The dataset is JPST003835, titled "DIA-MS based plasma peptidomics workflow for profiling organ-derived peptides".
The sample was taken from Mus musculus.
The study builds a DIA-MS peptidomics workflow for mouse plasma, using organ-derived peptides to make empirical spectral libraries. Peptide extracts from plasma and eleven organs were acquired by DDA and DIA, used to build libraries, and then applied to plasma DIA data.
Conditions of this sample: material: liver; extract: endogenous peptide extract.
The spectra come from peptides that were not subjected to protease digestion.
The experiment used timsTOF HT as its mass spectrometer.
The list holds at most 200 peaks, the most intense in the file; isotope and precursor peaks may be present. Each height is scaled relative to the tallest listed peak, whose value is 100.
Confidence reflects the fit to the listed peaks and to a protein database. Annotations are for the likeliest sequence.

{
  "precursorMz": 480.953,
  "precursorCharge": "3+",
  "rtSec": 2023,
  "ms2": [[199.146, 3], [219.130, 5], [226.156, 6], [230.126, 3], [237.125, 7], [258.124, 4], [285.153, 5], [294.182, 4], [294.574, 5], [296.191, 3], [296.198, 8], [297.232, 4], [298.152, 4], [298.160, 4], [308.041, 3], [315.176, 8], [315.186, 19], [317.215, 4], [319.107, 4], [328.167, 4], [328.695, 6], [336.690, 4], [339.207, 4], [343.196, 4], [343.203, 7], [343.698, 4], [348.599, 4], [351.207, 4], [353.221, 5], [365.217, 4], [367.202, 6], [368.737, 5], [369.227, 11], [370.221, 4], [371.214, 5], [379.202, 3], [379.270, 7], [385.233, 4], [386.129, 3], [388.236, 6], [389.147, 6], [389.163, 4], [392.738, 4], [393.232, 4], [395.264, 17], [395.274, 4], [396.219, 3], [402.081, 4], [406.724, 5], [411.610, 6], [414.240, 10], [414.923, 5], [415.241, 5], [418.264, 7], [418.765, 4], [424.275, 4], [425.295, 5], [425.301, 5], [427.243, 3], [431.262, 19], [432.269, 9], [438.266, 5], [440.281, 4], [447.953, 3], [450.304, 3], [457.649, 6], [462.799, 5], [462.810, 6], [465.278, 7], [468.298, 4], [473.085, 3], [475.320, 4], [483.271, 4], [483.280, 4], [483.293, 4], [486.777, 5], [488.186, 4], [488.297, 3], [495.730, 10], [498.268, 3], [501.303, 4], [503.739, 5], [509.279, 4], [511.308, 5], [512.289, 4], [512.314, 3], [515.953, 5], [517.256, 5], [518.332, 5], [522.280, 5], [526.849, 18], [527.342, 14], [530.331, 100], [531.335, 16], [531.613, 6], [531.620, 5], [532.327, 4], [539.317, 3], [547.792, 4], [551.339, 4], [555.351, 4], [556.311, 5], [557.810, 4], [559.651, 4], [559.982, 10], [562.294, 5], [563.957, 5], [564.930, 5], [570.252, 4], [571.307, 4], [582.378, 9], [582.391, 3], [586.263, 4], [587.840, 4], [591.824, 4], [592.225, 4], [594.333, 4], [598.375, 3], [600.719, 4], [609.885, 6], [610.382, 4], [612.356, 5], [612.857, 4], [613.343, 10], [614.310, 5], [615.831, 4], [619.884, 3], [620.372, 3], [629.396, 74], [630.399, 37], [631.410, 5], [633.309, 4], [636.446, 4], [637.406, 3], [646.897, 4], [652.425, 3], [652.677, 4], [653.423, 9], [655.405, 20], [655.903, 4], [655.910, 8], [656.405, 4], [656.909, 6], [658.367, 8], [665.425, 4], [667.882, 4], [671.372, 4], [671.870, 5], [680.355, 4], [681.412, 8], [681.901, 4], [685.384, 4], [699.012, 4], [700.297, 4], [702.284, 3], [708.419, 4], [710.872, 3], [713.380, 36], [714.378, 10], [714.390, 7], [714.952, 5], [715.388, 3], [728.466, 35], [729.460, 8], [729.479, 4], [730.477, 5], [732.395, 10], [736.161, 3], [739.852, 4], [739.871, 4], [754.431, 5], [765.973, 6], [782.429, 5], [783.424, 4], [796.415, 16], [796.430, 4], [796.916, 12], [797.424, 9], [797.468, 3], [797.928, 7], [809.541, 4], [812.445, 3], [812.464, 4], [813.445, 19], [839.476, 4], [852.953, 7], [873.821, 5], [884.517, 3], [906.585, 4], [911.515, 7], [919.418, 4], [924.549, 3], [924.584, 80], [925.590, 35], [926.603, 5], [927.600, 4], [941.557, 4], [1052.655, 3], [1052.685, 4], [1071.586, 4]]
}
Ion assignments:
m/z 317.215: y3
m/z 431.262: y4
m/z 530.331: y5
m/z 629.396: y6
m/z 728.466: y7
m/z 924.584: y9
m/z 462.799: y9²⁺
m/z 1052.685: y10
m/z 526.849: y10²⁺
m/z 619.884: y11²⁺
m/z 655.405: y12²⁺
m/z 389.163: b3
m/z 517.256: b4
m/z 614.310: b5
m/z 713.380: b6
m/z 812.464: b7
m/z 406.724: b7²⁺
m/z 911.515: b8
m/z 414.240: y4-NH3
m/z 518.332: y10-NH3²⁺
m/z 646.897: y12-NH3²⁺
m/z 685.384: a6
m/z 199.146: int. VV
m/z 226.156: int. KP
m/z 258.124: int. AW
m/z 285.153: int. NGL
m/z 296.198: int. PVV
m/z 395.264: int. PVVV
m/z 483.271: int. AWKP
m/z 415.241: y4-NH3 iso1
m/z 432.269: y4 iso1
m/z 531.335: y5 iso1
m/z 630.399: y6 iso1
m/z 655.903: y12²⁺ iso1
m/z 655.910: y12²⁺ iso1
m/z 656.405: y12²⁺ iso2
m/z 714.378: b6 iso1
m/z 714.390: b6 iso1
m/z 715.388: b6 iso2
m/z 925.590: y9 iso1
Hits:
1. MAWKPVVVVNGLK 99%
Mods: none; Calculated monoisotopic mass: 1439.8323 Da; Cleavages seen: 10 of 12; Source protein: Cytochrome P450 2D26 (Cyp2d26, Q8CIM7); Organism: Mus musculus; Measured neutral mass: 1439.837 Da; Residues whose order the peaks leave open: G11-K13